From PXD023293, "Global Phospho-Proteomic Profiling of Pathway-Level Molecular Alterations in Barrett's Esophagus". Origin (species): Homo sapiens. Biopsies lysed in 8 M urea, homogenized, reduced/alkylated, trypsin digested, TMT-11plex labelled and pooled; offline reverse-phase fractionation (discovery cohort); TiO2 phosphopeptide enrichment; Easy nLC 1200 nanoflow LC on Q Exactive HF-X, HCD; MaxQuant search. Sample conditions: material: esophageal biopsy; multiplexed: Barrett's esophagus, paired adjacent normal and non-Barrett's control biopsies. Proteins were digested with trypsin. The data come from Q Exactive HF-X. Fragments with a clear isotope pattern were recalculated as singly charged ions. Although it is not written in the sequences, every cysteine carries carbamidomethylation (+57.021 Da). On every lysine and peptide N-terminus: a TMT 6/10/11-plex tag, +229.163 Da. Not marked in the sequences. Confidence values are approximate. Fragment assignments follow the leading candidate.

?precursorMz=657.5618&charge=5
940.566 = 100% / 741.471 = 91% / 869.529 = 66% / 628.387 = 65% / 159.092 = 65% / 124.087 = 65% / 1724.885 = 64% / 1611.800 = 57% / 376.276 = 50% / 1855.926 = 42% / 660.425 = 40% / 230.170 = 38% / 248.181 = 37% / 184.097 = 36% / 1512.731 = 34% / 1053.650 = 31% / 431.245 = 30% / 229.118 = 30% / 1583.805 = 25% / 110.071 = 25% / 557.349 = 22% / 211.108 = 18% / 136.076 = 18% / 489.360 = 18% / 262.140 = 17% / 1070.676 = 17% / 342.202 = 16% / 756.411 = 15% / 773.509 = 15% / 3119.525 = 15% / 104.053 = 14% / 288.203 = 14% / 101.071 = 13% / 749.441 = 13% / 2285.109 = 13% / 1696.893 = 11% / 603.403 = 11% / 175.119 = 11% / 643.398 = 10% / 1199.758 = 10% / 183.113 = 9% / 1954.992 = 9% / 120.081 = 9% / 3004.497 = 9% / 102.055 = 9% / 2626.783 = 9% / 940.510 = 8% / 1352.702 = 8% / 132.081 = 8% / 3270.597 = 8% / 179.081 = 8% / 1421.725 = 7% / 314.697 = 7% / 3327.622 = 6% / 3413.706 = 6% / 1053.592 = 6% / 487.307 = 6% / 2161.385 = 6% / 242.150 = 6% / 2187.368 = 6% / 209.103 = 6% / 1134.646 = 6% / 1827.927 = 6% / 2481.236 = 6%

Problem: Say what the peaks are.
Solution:
y1	376.276
y2	489.360
y3	603.403
y4	660.425
y5	773.509
b2	431.245
b5	756.411
b10	1352.702
b11	1512.731
b12	1611.800
b13	1724.885
b14	1855.926
b15	1954.992
b19	2285.109
y4-NH3	643.398
a12	1583.805
a13	1696.893
a14	1827.927
imm. E	102.055
imm. M	104.053
whole tag	230.170

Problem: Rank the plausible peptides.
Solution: SNPLDEPVRDCVLMVEGSGLLLGNLK
Conf.: 99%

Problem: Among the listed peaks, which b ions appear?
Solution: b2, b5, b10, b11, b12, b13, b14, b15 and b19.

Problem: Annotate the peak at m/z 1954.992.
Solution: For m/z 1954.992, the assignment is b15: the first 15 residues (SNPLDEPVRDCVLMV), charge 1+.

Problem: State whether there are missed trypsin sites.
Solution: Count: 1. Location: after R9.

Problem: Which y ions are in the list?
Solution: y1, y2, y3, y4 and y5.